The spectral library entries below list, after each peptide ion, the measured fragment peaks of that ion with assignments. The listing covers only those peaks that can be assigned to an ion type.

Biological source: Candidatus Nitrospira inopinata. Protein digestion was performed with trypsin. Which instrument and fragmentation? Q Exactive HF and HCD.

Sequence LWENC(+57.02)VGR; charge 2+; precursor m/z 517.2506
72.0817 (11) [imm V]
86.0973 (70) [imm L/I]
102.0557 (4) [imm E]
159.0921 (23) [imm W]
175.1194 (15) [y1]
232.1409 (13) [y2]
272.1762 (41) [a2]
288.1349 (6) [int WE-CO]
300.1714 (21) [b2]
316.1302 (5) [int WE]
331.2094 (6) [y3]
452.1938 (13) [y7-NH3 2+]
491.2405 (10) [y4]
588.2573 (4) [y5-NH3]
605.2838 (43) [y5]
716.3161 (14) [y6-H2O]
717.3035 (7) [y6-NH3]
734.3264 (100) [y6]
920.4064 (18) [y7]
P(correct): 99%

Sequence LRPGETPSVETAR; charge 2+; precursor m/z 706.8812
158.0929 (11) [y1-NH3]
175.1195 (59) [y1]
246.1569 (21) [y2]
253.1666 (88) [b2-NH3]
270.1931 (47) [b2]
347.2047 (20) [y3]
553.3121 (12) [b5]
563.2825 (9) [y11-H2O 2+]
572.2875 (33) [y11 2+]
641.8300 (10) [y12-NH3 2+]
697.8816 (16) [p-H2O 2+]
759.4017 (23) [y7]
860.4488 (19) [y8]
1066.5554 (20) [b10]
1143.5670 (100) [y11]
P(correct): 99%

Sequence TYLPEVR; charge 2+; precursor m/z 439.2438
70.0660 (9) [imm P]
72.0816 (10) [imm V]
74.0609 (13) [a1]
84.0452 (2) [imm E-H2O]
86.0972 (23) [imm L/I]
136.0760 (11) [imm Y]
175.1193 (17) [y1]
227.1031 (4) [int PE]
237.1237 (100) [a2]
250.6455 (11) [y4 2+]
257.1613 (3) [y2-NH3]
265.1187 (35) [b2]
274.1877 (27) [y2]
403.2307 (3) [y3]
483.2574 (5) [y4-NH3]
500.2836 (57) [y4]
613.3679 (29) [y5]
P(correct): 99%